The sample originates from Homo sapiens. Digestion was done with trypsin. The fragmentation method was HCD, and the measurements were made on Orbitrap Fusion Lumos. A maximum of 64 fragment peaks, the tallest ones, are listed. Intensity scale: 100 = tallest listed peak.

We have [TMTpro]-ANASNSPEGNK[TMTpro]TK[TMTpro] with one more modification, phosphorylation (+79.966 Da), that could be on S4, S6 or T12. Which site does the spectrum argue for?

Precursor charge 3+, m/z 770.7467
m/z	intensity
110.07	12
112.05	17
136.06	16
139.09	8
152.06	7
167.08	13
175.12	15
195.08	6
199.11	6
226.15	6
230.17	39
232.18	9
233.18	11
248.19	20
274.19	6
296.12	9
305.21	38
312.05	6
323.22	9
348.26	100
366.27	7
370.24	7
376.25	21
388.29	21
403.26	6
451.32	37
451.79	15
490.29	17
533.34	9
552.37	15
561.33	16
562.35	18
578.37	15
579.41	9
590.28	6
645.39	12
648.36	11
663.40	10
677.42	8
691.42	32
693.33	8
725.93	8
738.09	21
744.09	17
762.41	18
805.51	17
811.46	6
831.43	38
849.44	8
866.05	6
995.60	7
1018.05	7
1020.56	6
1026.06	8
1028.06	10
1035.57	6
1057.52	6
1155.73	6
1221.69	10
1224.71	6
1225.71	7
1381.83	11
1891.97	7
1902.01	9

Localized to S6: [TMTpro]-ANASNS[Phospho]PEGNK[TMTpro]TK[TMTpro]. The observation of b4 at 648.36 and b5 at 762.41 is consistent with S6 and inconsistent with S4. There is a fit between y2 at 552.37, y5++ at 578.37 and y7++ at 691.42 and S6, and none between y2 at 552.37, y5++ at 578.37 and y7++ at 691.42 and T12.

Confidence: 99%
Fragment matches: 451.32 -> y1 +K[TMTpro] | 552.37 -> y2 +T | 1155.73 -> y5 +GNK[TMTpro] | 578.37 -> y5++ | 1381.83 -> y7 +PE | 691.42 -> y7++ | 376.25 -> b1 +[TMTpro]-A | 490.29 -> b2 +N | 561.33 -> b3 +A | 648.36 -> b4 +S | 762.41 -> b5 +N | 725.93 -> y8-H3PO4++ | 831.43 -> b6-H3PO4 | 1057.52 -> b8-H3PO4 | 348.26 -> a1 | 533.34 -> a3 | 738.09 -> p-H3PO4+++ | 305.21 -> intact tag